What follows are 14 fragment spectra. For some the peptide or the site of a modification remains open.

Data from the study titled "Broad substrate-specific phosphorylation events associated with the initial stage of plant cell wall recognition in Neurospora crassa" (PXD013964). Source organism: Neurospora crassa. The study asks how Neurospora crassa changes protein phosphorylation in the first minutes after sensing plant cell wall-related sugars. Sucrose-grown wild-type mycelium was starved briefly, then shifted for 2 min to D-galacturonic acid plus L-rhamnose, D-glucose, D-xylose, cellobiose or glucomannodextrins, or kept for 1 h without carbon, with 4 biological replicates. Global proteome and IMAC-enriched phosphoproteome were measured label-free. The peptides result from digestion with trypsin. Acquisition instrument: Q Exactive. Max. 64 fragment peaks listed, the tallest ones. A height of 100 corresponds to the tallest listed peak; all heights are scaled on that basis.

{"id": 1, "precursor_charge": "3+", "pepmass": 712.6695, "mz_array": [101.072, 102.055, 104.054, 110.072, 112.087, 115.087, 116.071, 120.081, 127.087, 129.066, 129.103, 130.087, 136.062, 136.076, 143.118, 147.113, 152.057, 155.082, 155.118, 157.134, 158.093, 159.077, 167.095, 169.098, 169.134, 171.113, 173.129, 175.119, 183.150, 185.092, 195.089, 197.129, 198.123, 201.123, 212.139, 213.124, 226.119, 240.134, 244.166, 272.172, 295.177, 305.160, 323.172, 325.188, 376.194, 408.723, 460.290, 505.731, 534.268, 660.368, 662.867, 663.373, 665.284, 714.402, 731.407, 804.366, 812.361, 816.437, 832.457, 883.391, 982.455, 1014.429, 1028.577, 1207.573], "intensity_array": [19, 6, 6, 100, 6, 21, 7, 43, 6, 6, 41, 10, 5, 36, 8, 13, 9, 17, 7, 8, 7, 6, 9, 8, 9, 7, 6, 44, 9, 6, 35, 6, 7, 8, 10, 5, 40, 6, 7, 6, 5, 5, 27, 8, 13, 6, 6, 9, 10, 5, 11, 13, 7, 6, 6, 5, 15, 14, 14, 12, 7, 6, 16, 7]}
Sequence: HGPINGNNHS(ph)PVTAAETALR
Assignment confidence: 90%
Competing matches: none close
Modifications: phosphorylation on S10; Calculated mass: 2134.9909 Da; Error: -2.0 ppm; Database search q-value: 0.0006; Protein: DNA-(apurinic or apyrimidinic site) endonuclease 2 (NCU01961, V5INX7); Position in protein: 505-524; Protein's organism: Neurospora crassa
Explained peaks: y_1+ +R at 175.119; y_4+ +TAL at 460.290; y_6+ +AE at 660.368; y_7+ +A at 731.407; y_8+ +T at 832.457; y_10+ +PV at 1028.577; b_2+ +HG at 195.089; b_8+ at 804.366; y_1-NH3+ at 158.093; b_10-H3PO4++ at 505.731; a_2+ at 167.095; int(PIN) at 325.188; imm(E) at 102.055; imm(H) at 110.072; imm(R-NH3) at 112.087

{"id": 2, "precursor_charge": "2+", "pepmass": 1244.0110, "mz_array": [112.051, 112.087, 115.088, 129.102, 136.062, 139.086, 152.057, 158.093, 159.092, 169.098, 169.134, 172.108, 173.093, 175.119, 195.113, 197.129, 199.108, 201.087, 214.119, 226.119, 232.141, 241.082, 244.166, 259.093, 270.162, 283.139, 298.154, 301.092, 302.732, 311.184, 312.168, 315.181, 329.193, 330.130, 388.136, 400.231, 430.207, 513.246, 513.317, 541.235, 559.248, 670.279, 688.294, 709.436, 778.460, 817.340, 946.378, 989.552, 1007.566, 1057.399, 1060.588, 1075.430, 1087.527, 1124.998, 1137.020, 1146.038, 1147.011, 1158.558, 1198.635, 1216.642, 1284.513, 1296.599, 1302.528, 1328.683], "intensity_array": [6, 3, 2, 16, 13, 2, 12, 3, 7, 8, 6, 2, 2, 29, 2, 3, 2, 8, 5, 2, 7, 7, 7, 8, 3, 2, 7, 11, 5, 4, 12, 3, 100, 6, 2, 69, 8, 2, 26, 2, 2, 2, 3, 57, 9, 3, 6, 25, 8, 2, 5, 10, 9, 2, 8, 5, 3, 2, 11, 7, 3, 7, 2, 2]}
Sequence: KWDEEEEESS(ph)APNS(ph)PVLAPGR
Assignment confidence: 70%
Competing matches: KWDEEEEES(ph)SAPNS(ph)PVLAPGR, 30%
Protein: Eukaryotic translation initiation factor 3 subunit J (hcr-1, Q7S931); Position in protein: 5-25; Protein's organism: Neurospora crassa
Explained peaks (best match): y_1+ +R at 175.119; y_2+ +G at 232.141; y_3+ +P at 329.193; y_4+ +A at 400.231; y_5+ +L at 513.317; y_7+ +PV at 709.436; y_10+ +PNS(ph) at 1087.527; y_11+ +A at 1158.558; b_2+ +KW at 315.181; b_3+ +D at 430.207; b_4+ +E at 559.248; b_5+ +E at 688.294; b_6+ +E at 817.340; b_7+ +E at 946.378; b_8+ +E at 1075.430; y_1-NH3+ at 158.093; y_3-H2O+ at 311.184; y_3-NH3+ at 312.168; y_8-H3PO4+ at 778.460; y_10-H3PO4+ at 989.552; y_11-H3PO4+ at 1060.588; b_2-NH3+ at 298.154; b_4-H2O+ at 541.235; b_5-H2O+ at 670.279; b_8-H2O+ at 1057.399; b_11-H3PO4+ at 1302.528; int(AP) at 169.098; int(PV-CO) at 169.134; int(PV) at 197.129; int(APG) at 226.119; int(EE-H2O) at 241.082; int(EE) at 259.093; int(APN) at 283.139; int(EEE) at 388.136; imm(R-NH3) at 112.087; imm(W) at 159.092

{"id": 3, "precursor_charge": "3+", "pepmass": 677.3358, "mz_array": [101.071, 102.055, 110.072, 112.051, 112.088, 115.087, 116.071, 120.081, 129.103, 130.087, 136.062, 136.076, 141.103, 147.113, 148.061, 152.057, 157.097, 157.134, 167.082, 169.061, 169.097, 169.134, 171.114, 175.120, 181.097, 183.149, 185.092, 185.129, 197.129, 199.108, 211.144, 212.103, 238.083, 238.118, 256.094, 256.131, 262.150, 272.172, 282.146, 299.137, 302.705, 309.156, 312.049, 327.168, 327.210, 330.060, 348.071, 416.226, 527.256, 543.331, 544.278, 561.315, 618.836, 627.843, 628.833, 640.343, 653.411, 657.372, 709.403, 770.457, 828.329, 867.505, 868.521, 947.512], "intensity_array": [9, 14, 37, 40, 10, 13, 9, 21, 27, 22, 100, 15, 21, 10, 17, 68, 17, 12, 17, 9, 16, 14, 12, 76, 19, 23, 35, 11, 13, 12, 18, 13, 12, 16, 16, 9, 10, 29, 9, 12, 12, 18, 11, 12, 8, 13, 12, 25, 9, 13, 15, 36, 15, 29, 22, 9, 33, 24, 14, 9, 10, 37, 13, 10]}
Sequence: VPSPSGAST(ph)PTTPLLQGPSR
Assignment confidence: 30%
Competing matches: VPS(ph)PSGASTPTTPLLQGPSR, 20%; VPSPSGAS(ph)TPTTPLLQGPSR, 15%; VPSPSGASTPTT(ph)PLLQGPSR, 15%
Explained peaks (best match): y_1+ +R at 175.120; y_2+ +S at 262.150; y_4+ +GP at 416.226; y_5+ +Q at 544.278; y_6+ +L at 657.372; y_7+ +L at 770.457; y_8+ +P at 867.505; b_2+ +VP at 197.129; y_5-NH3+ at 527.256; y_6-NH3+ at 640.343; a_2+ at 169.134; imm(Q) at 101.071; imm(R-NH3) at 112.088

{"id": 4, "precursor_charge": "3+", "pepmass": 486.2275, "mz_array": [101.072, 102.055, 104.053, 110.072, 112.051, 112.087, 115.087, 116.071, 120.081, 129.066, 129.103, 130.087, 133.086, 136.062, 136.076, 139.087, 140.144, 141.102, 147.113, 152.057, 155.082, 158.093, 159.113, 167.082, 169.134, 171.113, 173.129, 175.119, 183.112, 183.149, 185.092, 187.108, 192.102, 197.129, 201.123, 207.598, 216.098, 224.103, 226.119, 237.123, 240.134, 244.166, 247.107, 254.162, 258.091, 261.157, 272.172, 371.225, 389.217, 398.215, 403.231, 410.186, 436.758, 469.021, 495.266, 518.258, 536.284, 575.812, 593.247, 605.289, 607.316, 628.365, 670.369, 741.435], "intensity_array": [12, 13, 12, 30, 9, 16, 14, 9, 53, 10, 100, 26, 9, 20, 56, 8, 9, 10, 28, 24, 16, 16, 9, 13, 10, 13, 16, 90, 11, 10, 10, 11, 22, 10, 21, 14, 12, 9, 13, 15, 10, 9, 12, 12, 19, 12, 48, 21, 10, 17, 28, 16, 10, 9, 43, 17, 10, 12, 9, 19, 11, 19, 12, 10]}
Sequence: SQKS(ph)IDLSDIDR
Assignment confidence: 80%
Competing matches: S(ph)QKSIDLSDIDR, 5%
Protein: DUF7357 domain-containing protein (NCU07187, V5ILS4); Position in protein: 262-273; Protein's organism: Neurospora crassa
Explained peaks (best match): y_1+ +R at 175.119; y_3+ +ID at 403.231; y_4+ +D at 518.258; y_5+ +S at 605.289; b_2+ +SQ at 216.098; y_1-NH3+ at 158.093; imm(Q) at 101.072; imm(R-NH3) at 112.087

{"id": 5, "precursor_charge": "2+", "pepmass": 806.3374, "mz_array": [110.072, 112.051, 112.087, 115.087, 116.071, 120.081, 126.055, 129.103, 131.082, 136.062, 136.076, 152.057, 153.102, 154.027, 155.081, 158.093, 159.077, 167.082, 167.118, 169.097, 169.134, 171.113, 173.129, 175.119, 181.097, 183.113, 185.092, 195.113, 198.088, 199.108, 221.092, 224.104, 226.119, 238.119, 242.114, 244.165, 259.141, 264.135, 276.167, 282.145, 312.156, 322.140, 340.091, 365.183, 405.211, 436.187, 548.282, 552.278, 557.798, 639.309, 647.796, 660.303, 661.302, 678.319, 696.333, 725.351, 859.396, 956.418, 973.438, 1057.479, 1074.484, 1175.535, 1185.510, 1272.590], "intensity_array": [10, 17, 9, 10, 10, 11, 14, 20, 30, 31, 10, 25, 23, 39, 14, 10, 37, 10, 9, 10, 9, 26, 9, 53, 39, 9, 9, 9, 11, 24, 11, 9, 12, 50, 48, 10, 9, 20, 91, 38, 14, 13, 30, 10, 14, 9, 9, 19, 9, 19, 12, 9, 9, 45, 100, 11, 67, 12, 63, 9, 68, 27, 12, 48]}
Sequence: SAT(ph)PTTNYGSFETR
Assignment confidence: 99%
Competing matches: none close
Modifications: phosphorylation on T3; Calculated mass: 1610.6614 Da; Error: -0.7 ppm; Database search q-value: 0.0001; Protein: Transmembrane domain transporter (NCU03783, Q1K7A0); Position in protein: 137-150; Protein's organism: Neurospora crassa
Explained peaks: y_1+ +R at 175.119; y_2+ +T at 276.167; y_3+ +E at 405.211; y_4+ +F at 552.278; y_5+ +S at 639.309; y_6+ +G at 696.333; y_7+ +Y at 859.396; y_8+ +N at 973.438; y_9+ +T at 1074.484; y_10+ +T at 1175.535; y_11+ +P at 1272.590; b_2+ +SA at 159.077; b_3+ +T(ph) at 340.091; y_1-NH3+ at 158.093; y_2-NH3+ at 259.141; y_6-H2O+ at 678.319; y_8-NH3+ at 956.418; b_3-H3PO4+ at 242.114; a_2+ at 131.082; int(PT-CO) at 171.113; int(PT-H2O) at 181.097; int(PT) at 199.108; int(YG) at 221.092; int(TNYG) at 436.187; imm(R-NH3) at 112.087; imm(F) at 120.081; imm(Y) at 136.076

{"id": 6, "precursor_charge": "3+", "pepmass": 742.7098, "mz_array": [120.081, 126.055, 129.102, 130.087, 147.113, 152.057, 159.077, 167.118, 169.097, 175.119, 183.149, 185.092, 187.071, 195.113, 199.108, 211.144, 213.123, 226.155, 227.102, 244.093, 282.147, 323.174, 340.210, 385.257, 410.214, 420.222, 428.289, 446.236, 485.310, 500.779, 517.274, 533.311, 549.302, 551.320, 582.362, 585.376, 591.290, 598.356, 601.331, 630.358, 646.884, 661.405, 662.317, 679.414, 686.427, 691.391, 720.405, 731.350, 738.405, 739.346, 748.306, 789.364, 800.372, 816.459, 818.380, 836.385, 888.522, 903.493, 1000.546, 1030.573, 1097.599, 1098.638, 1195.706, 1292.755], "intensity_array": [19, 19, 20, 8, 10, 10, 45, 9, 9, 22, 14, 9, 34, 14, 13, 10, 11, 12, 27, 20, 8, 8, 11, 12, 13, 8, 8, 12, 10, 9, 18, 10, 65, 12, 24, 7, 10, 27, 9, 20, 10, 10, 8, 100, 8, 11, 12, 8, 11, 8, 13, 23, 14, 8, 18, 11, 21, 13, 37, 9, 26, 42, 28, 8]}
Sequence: DAGSGSLPRT(ph)PTDLVPPGPALK
Assignment confidence: 50%
Competing matches: DAGSGS(ph)LPRTPTDLVPPGPALK, 15%; DAGSGSLPRTPT(ph)DLVPPGPALK, 15%; DAGS(ph)GSLPRTPTDLVPPGPALK, 10%
Protein: CAP-Gly domain-containing protein (NCU07400, Q7S1L4); Position in protein: 192-213; Protein's organism: Neurospora crassa
Explained peaks (best match): y_1+ +K at 147.113; y_4+ +PAL at 428.289; y_5+ +G at 485.310; y_6+ +P at 582.362; y_7+ +P at 679.414; y_7++ at 340.210; b_2+ +DA at 187.071; b_3+ +G at 244.093; y_1-H2O+ at 129.102; y_1-NH3+ at 130.087; a_2+ at 159.077; int(PGPA) at 323.174; int(PPGPA) at 420.222; int(PPGPAL) at 533.311; int(PRT(ph)PTD) at 748.306

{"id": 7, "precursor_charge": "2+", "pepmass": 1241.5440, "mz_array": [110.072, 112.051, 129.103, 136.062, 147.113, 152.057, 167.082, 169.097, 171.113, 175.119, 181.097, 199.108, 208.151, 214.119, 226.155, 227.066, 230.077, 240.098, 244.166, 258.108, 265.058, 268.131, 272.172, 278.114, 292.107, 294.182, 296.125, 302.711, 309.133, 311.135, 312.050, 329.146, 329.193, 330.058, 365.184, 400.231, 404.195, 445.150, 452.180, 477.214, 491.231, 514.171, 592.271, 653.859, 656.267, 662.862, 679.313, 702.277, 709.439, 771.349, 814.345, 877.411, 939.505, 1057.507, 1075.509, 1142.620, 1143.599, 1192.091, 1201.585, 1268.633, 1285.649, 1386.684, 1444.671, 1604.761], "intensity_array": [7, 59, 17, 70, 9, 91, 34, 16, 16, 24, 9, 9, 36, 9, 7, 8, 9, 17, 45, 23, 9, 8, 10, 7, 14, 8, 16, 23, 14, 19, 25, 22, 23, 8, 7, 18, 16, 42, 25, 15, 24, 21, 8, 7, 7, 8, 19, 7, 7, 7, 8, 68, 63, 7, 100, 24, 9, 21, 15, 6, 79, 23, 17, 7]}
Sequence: QEAPS(ph)PTSSMTPLPTPTSTSC(cam)PK
Assignment confidence: 55%
Competing matches: QEAPSPTS(ph)SMTPLPTPTSTSC(cam)PK, 20%; QEAPSPT(ph)SSMTPLPTPTSTSC(cam)PK, 15%; QEAPSPTSS(ph)MTPLPTPTSTSC(cam)PK, 5%
Protein: Homeobox domain-containing protein (kal-1, Q7S7W0); Position in protein: 18-40; Protein's organism: Neurospora crassa
Explained peaks (best match): y_1+ +K at 147.113; y_2+ +P at 244.166; y_3+ +C(cam) at 404.195; y_4+ +S at 491.231; y_5+ +T at 592.271; y_6+ +S at 679.313; y_8+ +PT at 877.411; y_10+ +PT at 1075.509; y_12+ +PL at 1285.649; y_13+ +T at 1386.684; y_15+ +SM at 1604.761; b_2+ +QE at 258.108; b_3+ +A at 329.146; y_1-H2O+ at 129.103; y_2-H2O+ at 226.155; y_10-H2O+ at 1057.507; y_12-NH3+ at 1268.633; b_2-H2O+ at 240.098; b_3-H2O+ at 311.135

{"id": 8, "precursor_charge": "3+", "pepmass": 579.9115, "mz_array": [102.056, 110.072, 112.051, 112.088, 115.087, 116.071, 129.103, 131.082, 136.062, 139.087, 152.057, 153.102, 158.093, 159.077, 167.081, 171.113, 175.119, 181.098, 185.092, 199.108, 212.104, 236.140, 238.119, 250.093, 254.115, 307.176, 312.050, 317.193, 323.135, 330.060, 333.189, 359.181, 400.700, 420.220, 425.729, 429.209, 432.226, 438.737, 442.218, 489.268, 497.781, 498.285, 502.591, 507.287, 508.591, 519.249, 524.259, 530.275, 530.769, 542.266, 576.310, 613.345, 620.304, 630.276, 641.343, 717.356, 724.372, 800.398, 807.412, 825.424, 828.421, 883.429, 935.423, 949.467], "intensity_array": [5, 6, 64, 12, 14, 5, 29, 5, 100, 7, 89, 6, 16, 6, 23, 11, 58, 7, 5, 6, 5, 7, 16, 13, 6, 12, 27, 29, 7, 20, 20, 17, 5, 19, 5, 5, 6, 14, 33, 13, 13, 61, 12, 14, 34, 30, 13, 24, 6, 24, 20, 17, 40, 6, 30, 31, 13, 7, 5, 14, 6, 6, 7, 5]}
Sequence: SASRAS(ph)VTT(ph)PTSDAAR
Assignment confidence: 55%
Competing matches: SAS(ph)RASVTT(ph)PTSDAAR, 25%; SASRASVT(ph)T(ph)PTSDAAR, 5%; S(ph)ASRASVTT(ph)PTSDAAR, 5%
Protein: ELK domain-containing protein (NCU04826, Q7S6K9); Position in protein: 254-269; Protein's organism: Neurospora crassa
Explained peaks (best match): y_1+ +R at 175.119; y_3+ +AA at 317.193; y_4+ +D at 432.226; y_5+ +S at 519.249; y_6+ +T at 620.304; y_7+ +P at 717.356; y_7++ at 359.181; b_2+ +SA at 159.077; y_1-NH3+ at 158.093; y_8-H3PO4+ at 800.398; y_8-H3PO4++ at 400.700; b_6-H3PO4+ at 542.266; b_7-H3PO4+ at 641.343; a_2+ at 131.082; imm(R-NH3) at 112.088

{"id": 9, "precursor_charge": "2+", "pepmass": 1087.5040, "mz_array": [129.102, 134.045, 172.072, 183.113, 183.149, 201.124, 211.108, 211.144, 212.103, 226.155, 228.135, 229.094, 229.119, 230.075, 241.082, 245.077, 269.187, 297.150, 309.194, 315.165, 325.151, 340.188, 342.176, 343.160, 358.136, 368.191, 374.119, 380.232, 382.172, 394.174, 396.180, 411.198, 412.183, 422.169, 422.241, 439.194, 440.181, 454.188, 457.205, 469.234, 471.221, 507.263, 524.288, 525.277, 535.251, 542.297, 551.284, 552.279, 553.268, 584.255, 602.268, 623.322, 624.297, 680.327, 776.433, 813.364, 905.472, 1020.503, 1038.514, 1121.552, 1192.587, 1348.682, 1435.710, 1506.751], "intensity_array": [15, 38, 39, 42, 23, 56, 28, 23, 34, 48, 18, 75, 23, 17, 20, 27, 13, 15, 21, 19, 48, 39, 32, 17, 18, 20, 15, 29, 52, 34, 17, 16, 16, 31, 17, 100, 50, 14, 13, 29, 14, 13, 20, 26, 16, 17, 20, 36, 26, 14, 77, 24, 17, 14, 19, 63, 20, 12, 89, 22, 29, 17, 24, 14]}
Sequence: EVNGGLASGVAT(ph)PKPNPLEED
Assignment confidence: 99%
Competing matches: none close
Modifications: phosphorylation on T12; Calculated mass: 2172.9940 Da; Error: -0.3 ppm; Protein: Phospho-2-dehydro-3-deoxyheptonate aldolase (aro-6, Q7S715); Position in protein: 359-379; Protein's organism: Neurospora crassa
Explained peaks: y_1+ +D at 134.045; y_5+ at 602.268; y_7+ +PN at 813.364; y_9+ +PK at 1038.514; b_2+ +EV at 229.119; b_3+ +N at 343.160; b_5+ +GG at 457.205; y_2-H2O+ at 245.077; y_3-H2O+ at 374.119; y_5-H2O+ at 584.255; y_9-H2O+ at 1020.503; y_10-H3PO4+ at 1121.552; y_11-H3PO4+ at 1192.587; y_13-H3PO4+ at 1348.682; y_14-H3PO4+ at 1435.710; y_15-H3PO4+ at 1506.751; b_2-H2O+ at 211.108; b_3-H2O+ at 325.151; b_4-H2O+ at 382.172; b_5-H2O+ at 439.194; b_5-NH3+ at 440.181; b_6-H2O+ at 552.279; b_6-NH3+ at 553.268; b_7-H2O+ at 623.322; b_7-NH3+ at 624.297; a_2+ at 201.124; a_3+ at 315.165; int(NG) at 172.072; int(PL-CO) at 183.149; int(PL) at 211.144; int(PN) at 212.103; int(PK) at 226.155; int(GGL) at 228.135; int(NGG) at 229.094; int(PLE) at 340.188; int(NGGL) at 342.176; int(PNPL) at 422.241; int(PNPLE) at 551.284; int(PNPLEE) at 680.327

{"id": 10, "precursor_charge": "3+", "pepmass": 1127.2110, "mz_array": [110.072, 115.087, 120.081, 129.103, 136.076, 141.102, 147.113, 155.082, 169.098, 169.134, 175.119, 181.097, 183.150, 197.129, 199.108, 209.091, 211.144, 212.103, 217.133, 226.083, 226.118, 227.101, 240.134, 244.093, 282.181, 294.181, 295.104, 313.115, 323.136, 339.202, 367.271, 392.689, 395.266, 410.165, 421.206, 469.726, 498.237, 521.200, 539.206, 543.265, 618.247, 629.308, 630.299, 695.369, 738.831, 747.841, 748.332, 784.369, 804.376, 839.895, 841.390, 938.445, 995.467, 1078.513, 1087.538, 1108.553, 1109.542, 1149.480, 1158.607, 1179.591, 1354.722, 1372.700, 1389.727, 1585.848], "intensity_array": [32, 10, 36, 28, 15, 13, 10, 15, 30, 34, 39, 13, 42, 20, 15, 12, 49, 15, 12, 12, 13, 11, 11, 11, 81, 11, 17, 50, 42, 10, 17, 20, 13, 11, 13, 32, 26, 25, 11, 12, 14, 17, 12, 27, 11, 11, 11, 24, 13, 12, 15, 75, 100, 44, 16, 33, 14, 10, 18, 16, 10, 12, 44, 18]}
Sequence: EPNES(ph)PPPEAHPTFIAPVPLAIGPGPGSGSSHR
Assignment confidence: 80%
Competing matches: EPNESPPPEAHPT(ph)FIAPVPLAIGPGPGSGSSHR, 10%
Protein: RSC complex subunit (pbd-1, Q7S4X1); Position in protein: 649-681; Protein's organism: Neurospora crassa
Explained peaks (best match): y_1+ +R at 175.119; y_5+ at 543.265; y_6+ +S at 630.299; y_8+ +PG at 784.369; y_8++ at 392.689; y_9+ +G at 841.390; y_10+ +P at 938.445; y_10++ at 469.726; y_11+ +G at 995.467; y_11++ at 498.237; y_12+ +I at 1108.553; y_13+ +A at 1179.591; y_15+ +PL at 1389.727; y_15++ at 695.369; y_17+ +PV at 1585.848; b_2+ +EP at 227.101; y_15-NH3+ at 1372.700; b_2-H2O+ at 209.091; b_3-H2O+ at 323.136; b_5-H3PO4+ at 539.206; a_2+ at 199.108; int(AP-CO) at 141.102; int(GP) at 155.082; int(AP) at 169.098; int(PV-CO) at 169.134; int(PL-CO) at 183.150; int(PV) at 197.129; int(PL) at 211.144; int(PN) at 212.103; int(NE-H2O) at 226.083; int(NE) at 244.093; int(IAP) at 282.181; int(PVP) at 294.181; int(AIGP) at 339.202; int(PLAI) at 395.266; int(PPPE) at 421.206; int(PPPEAH) at 629.308; imm(H) at 110.072; imm(F) at 120.081

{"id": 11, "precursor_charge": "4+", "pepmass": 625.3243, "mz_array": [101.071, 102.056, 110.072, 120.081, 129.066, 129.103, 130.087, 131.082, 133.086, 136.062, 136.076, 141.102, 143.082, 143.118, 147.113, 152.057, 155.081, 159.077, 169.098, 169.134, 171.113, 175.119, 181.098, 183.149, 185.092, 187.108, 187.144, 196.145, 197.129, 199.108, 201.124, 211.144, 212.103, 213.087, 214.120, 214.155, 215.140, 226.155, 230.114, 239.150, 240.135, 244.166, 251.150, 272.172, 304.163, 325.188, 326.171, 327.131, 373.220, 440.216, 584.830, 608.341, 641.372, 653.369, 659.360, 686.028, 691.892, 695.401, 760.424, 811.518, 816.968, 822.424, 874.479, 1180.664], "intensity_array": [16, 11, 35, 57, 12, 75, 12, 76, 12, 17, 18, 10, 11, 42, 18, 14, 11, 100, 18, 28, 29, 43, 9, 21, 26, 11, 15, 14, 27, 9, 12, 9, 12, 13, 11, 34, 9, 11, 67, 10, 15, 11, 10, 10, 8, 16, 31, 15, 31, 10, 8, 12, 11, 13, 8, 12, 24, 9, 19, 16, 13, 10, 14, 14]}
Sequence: SAAVNPLDLHTLTTTGIPRS(ph)PTR
Assignment confidence: 70%
Competing matches: SAAVNPLDLHTLT(ph)TTGIPRSPTR, 15%; SAAVNPLDLHTLTT(ph)TGIPRSPTR, 10%
Protein: LPXTG-domain-containing protein (NCU01289, Q7S7F8); Position in protein: 398-420; Protein's organism: Neurospora crassa
Explained peaks (best match): y_1+ +R at 175.119; y_3+ +PT at 373.220; y_18+++ at 686.028; b_2+ +SA at 159.077; b_3+ +A at 230.114; b_7+ at 653.369; y_6-H3PO4+ at 695.401; y_11-H3PO4++ at 584.830; y_12-H3PO4++ at 641.372; y_13-H3PO4++ at 691.892; y_14-H3PO4++ at 760.424; y_15-H3PO4++ at 816.968; y_16-H3PO4++ at 874.479; b_3-H2O+ at 212.103; a_2+ at 131.082; int(NPL) at 325.188; int(PLD) at 326.171; int(NPLD) at 440.216; imm(H) at 110.072

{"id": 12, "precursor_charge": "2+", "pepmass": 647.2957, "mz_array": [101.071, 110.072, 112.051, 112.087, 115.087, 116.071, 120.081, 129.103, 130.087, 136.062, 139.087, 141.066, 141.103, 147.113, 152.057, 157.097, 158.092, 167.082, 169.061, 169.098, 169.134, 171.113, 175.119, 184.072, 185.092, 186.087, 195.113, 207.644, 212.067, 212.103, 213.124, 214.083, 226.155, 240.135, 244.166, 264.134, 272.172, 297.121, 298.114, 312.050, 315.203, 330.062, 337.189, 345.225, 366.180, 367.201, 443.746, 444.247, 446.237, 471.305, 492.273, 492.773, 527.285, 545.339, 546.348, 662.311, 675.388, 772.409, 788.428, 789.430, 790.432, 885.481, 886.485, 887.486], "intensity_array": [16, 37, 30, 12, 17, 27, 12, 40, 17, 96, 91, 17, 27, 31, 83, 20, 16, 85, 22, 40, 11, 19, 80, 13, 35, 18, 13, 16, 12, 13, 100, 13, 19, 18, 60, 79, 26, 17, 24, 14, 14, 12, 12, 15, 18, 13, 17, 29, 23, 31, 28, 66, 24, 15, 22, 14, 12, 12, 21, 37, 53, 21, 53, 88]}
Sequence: SGS(ph)PPNESIGLR
Assignment confidence: 85%
Competing matches: S(ph)GSPPNESIGLR, 5%
Modifications: phosphorylation on S3; Calculated mass: 1292.5762 Da; Error: +0.5 ppm; Protein: Uncharacterized protein (NCU01908, Q7SH98); Position in protein: 442-453; Protein's organism: Neurospora crassa
Explained peaks (best match): y_1+ +R at 175.119; y_3+ +GL at 345.225; y_5+ +SI at 545.339; y_7+ +NE at 788.428; y_8+ +P at 885.481; y_1-NH3+ at 158.092; b_3-H3PO4+ at 214.083; imm(R-NH3) at 112.087

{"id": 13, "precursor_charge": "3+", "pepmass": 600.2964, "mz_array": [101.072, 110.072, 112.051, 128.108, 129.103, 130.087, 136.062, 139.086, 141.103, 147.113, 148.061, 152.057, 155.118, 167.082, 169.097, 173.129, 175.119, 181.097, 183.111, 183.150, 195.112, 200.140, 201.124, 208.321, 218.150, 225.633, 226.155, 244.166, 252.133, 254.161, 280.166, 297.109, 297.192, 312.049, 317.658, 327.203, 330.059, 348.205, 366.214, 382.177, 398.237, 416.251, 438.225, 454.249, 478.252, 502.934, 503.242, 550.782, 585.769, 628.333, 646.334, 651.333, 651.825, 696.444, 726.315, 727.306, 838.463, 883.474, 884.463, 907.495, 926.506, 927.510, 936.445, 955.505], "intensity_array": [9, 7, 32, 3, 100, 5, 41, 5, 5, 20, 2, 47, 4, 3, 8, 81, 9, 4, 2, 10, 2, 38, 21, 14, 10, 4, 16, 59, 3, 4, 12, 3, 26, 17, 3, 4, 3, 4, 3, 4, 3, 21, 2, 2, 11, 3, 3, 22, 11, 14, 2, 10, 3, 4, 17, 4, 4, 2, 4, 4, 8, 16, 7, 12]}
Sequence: TVAKPAKS(ph)PITAET(ph)PK
Assignment confidence: 90%
Competing matches: TVAKPAKS(ph)PIT(ph)AETPK, 5%
Modifications: phosphorylation on S8 and phosphorylation on T14; Calculated mass: 1797.8679 Da; Error: -0.3 ppm; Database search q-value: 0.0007; Protein: Mucin-7 (NCU02952, Q7SHF2); Position in protein: 212-227; Protein's organism: Neurospora crassa
Explained peaks (best match): y_1+ +K at 147.113; y_2+ +P at 244.166; y_6+ at 726.315; y_8+ +PI at 936.445; b_2+ +TV at 201.124; b_7+ at 696.444; y_1-H2O+ at 129.103; y_1-NH3+ at 130.087; y_2-H2O+ at 226.155; y_3-H3PO4+ at 327.203; y_6-H3PO4+ at 628.333; y_8-H3PO4+ at 838.463; y_9-H3PO4++ at 503.242; y_12-H3PO4++ at 651.333; b_2-H2O+ at 183.111; a_2+ at 173.129; int(AKP) at 297.192

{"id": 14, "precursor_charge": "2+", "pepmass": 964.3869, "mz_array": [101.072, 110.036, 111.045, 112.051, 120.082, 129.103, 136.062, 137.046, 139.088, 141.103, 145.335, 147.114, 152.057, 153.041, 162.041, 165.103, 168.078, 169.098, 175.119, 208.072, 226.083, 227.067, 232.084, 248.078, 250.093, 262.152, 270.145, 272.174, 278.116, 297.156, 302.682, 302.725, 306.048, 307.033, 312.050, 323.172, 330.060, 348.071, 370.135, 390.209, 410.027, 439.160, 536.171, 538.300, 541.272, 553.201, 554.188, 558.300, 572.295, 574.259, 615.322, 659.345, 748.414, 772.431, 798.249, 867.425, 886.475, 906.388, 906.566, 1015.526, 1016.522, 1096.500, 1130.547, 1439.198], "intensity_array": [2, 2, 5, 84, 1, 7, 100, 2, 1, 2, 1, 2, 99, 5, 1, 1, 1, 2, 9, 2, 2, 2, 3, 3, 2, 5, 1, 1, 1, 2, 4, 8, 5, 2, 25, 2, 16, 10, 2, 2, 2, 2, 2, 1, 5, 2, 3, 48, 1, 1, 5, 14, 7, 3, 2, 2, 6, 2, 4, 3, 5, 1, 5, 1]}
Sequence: QGSNS(ph)DEDENLTPAQSR
Assignment confidence: 95%
Competing matches: none close
Modifications: phosphorylation on S5; Calculated mass: 1926.7593 Da; Error: -0.0 ppm; Protein: BZIP transcription factor (NCU01994, V5IQK5); Position in protein: 128-144; Protein's organism: Neurospora crassa
Explained peaks: y_1+ +R at 175.119; y_2+ +S at 262.152; y_3+ +Q at 390.209; y_5+ +PA at 558.300; y_6+ +T at 659.345; y_7+ +L at 772.431; y_8+ +N at 886.475; y_9+ +E at 1015.526; y_10+ +D at 1130.547; y_5-NH3+ at 541.272; b_2-H2O+ at 168.078; b_4-NH3+ at 370.135; a_1+ at 101.072